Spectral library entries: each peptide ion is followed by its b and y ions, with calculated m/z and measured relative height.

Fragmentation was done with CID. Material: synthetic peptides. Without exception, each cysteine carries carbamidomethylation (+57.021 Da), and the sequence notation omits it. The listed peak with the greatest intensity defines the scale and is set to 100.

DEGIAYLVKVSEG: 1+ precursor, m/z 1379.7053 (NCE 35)
1304.673; 28 [b(12)]
1264.678; 12 [y(12)]
1175.631; 18 [b(11)]
1135.636; 7 [y(11)]
1088.599; 100 [b(10)]
1078.614; 1 [y(10)]
989.530; 6 [b(9)]
965.530; 3 [y(9)]
894.493; 4 [y(8)]
861.435; 23 [b(8)]
762.367; 12 [b(7)]
731.430; 3 [y(7)]
649.283; 4 [b(6)]
618.346; 5 [y(6)]
519.277; 8 [y(5)]
486.219; 1 [b(5)]
415.182; 1 [b(4)]
391.182; 1 [y(4)]

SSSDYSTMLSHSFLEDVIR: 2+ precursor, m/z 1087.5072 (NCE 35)
1912.911; 1 [y(16)]
1886.811; 2 [b(17)]
1797.884; 2 [y(15)]
1787.743; 10 [b(16)]
1672.716; 10 [b(15)]
1634.821; 13 [y(14)]
1547.789; 12 [y(13)]
1543.673; 8 [b(14)]
1446.741; 28 [y(12)]
1430.589; 7 [b(13)]
1315.700; 52 [y(11)]
1283.521; 10 [b(12)]
1202.616; 100 [y(10)]
1196.489; 11 [b(11)]
1115.584; 55 [y(9)]
1059.430; 8 [b(10)]
1043.991; 10 [y(18)++]
1000.475; 13 [y(17)++]
978.525; 57 [y(8)]
972.398; 6 [b(9)]
956.959; 14 [y(16)++]
943.909; 3 [b(17)++]
899.446; 45 [y(15)++]
894.375; 2 [b(16)++]
891.493; 27 [y(7)]
859.314; 6 [b(8)]
836.862; 2 [b(15)++]
817.914; 8 [y(14)++]
774.398; 8 [y(13)++]
772.340; 1 [b(14)++]
744.425; 18 [y(6)]
728.273; 3 [b(7)]
723.874; 1 [y(12)++]
658.354; 3 [y(11)++]
642.264; 1 [b(12)++]
631.341; 10 [y(5)]
627.226; 2 [b(6)]
558.296; 1 [y(9)++]
540.194; 4 [b(5)]
502.298; 12 [y(4)]
387.271; 12 [y(3)]
377.130; 1 [b(4)]

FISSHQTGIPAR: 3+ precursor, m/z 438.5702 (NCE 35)
971.495; 1 [b(9)]
879.480; 1 [y(8)]
858.410; 1 [b(8)]
801.389; 1 [b(7)]
742.421; 1 [y(7)]
700.341; 1 [b(6)]
614.362; 1 [y(6)]
583.817; 3 [y(11)++]
572.283; 1 [b(5)]
570.296; 1 [b(11)++]
527.275; 100 [y(10)++]
513.314; 1 [y(5)]
486.251; 4 [b(9)++]
483.759; 2 [y(9)++]
456.293; 1 [y(4)]
429.709; 4 [b(8)++]
401.198; 1 [b(7)++]
371.714; 1 [y(7)++]
350.674; 1 [b(6)++]
348.192; 1 [b(3)]
343.209; 9 [y(3)]
307.685; 1 [y(6)++]
286.645; 1 [b(5)++]
261.160; 11 [b(2)]
257.161; 1 [y(5)++]
246.156; 1 [y(2)]
228.650; 1 [y(4)++]
175.119; 1 [y(1)]
172.108; 1 [y(3)++]

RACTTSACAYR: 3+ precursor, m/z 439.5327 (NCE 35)
979.408; 1 [b(9)]
908.371; 1 [b(8)]
828.367; 1 [y(7)]
748.341; 12 [b(7)]
727.319; 47 [y(6)]
677.304; 21 [b(6)]
640.287; 25 [y(5)]
590.271; 33 [b(5)]
580.745; 2 [y(10)++]
571.740; 25 [b(10)++]
569.250; 100 [y(4)]
545.226; 4 [y(9)++]
490.208; 28 [b(9)++]
489.224; 9 [b(4)]
465.211; 3 [y(8)++]
454.689; 30 [b(8)++]
414.687; 18 [y(7)++]
409.219; 47 [y(3)]
388.176; 5 [b(3)]
374.674; 40 [b(7)++]
364.163; 54 [y(6)++]
339.155; 11 [b(6)++]
338.182; 21 [y(2)]
320.647; 42 [y(5)++]
295.639; 25 [b(5)++]
285.129; 31 [y(4)++]
245.116; 1 [b(4)++]
228.146; 1 [b(2)]
205.113; 4 [y(3)++]
175.119; 8 [y(1)]

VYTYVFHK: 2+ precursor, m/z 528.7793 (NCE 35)
957.483; 6 [y(7)]
910.446; 7 [b(7)]
794.420; 100 [y(6)]
773.387; 1 [b(6)]
693.372; 19 [y(5)]
626.318; 2 [b(5)]
479.245; 18 [y(7)++]
455.727; 1 [b(7)++]
431.240; 8 [y(3)]
397.713; 14 [y(6)++]
364.187; 9 [b(3)]
347.190; 1 [y(5)++]
284.172; 2 [y(2)]
263.139; 19 [b(2)]

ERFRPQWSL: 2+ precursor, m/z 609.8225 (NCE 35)
1089.595; 1 [y(8)]
1087.543; 1 [b(8)]
1000.511; 1 [b(7)]
933.494; 12 [y(7)]
814.432; 1 [b(6)]
786.426; 3 [y(6)]
686.373; 1 [b(5)]
630.325; 9 [y(5)]
589.320; 9 [b(4)]
545.301; 100 [y(8)++]
544.275; 24 [b(8)++]
533.272; 1 [y(4)]
500.759; 6 [b(7)++]
467.251; 1 [y(7)++]
433.219; 1 [b(3)]
407.720; 3 [b(6)++]
405.213; 3 [y(3)]
393.716; 2 [y(6)++]
343.690; 1 [b(5)++]
295.164; 1 [b(4)++]
286.151; 3 [b(2)]
219.134; 2 [y(2)]